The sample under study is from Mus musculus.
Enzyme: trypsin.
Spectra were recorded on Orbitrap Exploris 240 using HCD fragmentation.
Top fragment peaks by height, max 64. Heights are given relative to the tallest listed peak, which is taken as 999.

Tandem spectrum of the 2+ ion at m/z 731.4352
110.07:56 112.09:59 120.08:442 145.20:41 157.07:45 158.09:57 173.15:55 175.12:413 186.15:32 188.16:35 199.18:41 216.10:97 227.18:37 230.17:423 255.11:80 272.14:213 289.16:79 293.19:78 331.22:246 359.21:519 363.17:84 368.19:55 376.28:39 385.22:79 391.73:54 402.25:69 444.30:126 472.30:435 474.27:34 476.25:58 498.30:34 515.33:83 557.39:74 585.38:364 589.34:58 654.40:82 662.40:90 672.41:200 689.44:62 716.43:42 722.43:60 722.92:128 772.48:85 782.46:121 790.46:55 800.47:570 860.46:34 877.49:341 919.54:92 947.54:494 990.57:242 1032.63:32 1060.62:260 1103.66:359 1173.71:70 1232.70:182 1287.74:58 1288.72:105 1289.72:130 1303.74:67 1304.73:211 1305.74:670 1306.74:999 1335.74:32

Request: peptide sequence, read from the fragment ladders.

In neutral form, the 2+ precursor at m/z 731.4352 has a mass of 1460.856 Da.

y series, read from the C-terminus, starting from water plus a proton (19.018):
y1 175.12: +156.10 = R
y2 289.16: +114.04 = N
y3 402.25: +113.09 = L/I
y4 515.33: +113.08 = L/I
y5 662.40: +147.07 = F
y6 790.46: +128.06 = Q
y7 877.49: +87.03 = S
y8 990.57: +113.08 = L/I
y9 1103.66: +113.09 = L/I
From the last y ion to the whole peptide (MH+): 358.20 = E with the terminal +229.16

b ladder, starting at 1.007 for a proton, read from the N-terminus:
b1 359.21: +358.20 = E with the terminal +229.16
b2 472.30: +113.09 = L/I
b3 585.38: +113.08 = L/I
b4 672.41: +87.03 = S
b5 800.47: +128.06 = Q
b6 947.54: +147.07 = F
b7 1060.62: +113.08 = L/I
b8 1173.71: +113.09 = L/I
Last b ion to MH+ minus water: 270.14 = a gap that could be N + R

Result: [+229.1629]-ELISQFLLNR, 1460.855 Da (calculated). Note that the steps do not separate L from I.

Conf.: firm
Explained peaks:
112.09,immonium R-NH3
120.08,immonium F
158.09,y1-NH3
175.12,y1
199.18,int. LI-CO
216.10,int. SQ
227.18,int. LI
230.17,cleaved tag
272.14,y2-NH3
289.16,y2
331.22,a1
359.21,b1
363.17,int. SQF
385.22,y3-NH3
402.25,y3
444.30,a2
472.30,b2
476.25,int. ISQF
498.30,y4-NH3
515.33,y4
557.39,a3
585.38,b3
654.40,b4-H2O
662.40,y5
672.41,b4
722.43,prec-H2O 2+
722.92,prec-NH3 2+
772.48,a5
782.46,b5-H2O
790.46,y6
800.47,b5
860.46,y7-NH3
877.49,y7
919.54,a6
947.54,b6
990.57,y8
1032.63,a7
1060.62,b7
1103.66,y9
1173.71,b8